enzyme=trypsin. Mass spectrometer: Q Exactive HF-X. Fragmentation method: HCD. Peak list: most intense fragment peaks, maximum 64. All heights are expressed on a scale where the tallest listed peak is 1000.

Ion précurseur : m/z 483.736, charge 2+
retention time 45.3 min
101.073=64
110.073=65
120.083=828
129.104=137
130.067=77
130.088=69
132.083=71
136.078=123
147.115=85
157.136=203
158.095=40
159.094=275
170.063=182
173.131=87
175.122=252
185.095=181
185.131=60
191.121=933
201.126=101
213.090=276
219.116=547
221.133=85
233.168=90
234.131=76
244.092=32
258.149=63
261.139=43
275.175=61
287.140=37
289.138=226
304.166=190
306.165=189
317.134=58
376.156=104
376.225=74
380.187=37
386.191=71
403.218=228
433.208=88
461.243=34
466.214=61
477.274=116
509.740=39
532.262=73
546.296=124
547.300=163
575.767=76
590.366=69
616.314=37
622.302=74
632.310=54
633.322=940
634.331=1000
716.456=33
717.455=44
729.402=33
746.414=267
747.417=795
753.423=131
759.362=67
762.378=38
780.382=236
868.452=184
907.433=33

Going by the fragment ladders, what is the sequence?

A neutral mass of 965.457 Da follows from the precursor at m/z 483.736 with charge 2+.

From the C-terminus, the y series, with water plus one proton (19.018) as its origin:
y1 175.122: +156.104 = R
y2 306.165: +131.043 = M
y3 403.218: +97.053 = P
y4 532.262: +129.044 = E
y6 780.382: +248.120 = a gap that fits F + T (order open)
Last y ion to MH+: 186.08 = W

So far the sequence reads W<gap 248.120>EPMR, with masses in place of the unread parts.

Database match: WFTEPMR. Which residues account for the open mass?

FT weighs 248.116, for the gap of 248.120.
Its calculated mass is 965.443 Da, and the precursor gives 965.457.

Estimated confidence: confident
Fragment annotation:
120.08	imm F
158.10	y1-NH3
159.09	imm W
175.12	y1
289.14	y2-NH3
306.17	y2
386.19	y3-NH3
403.22	y3
532.26	y4
762.38	y6-H2O
780.38	y6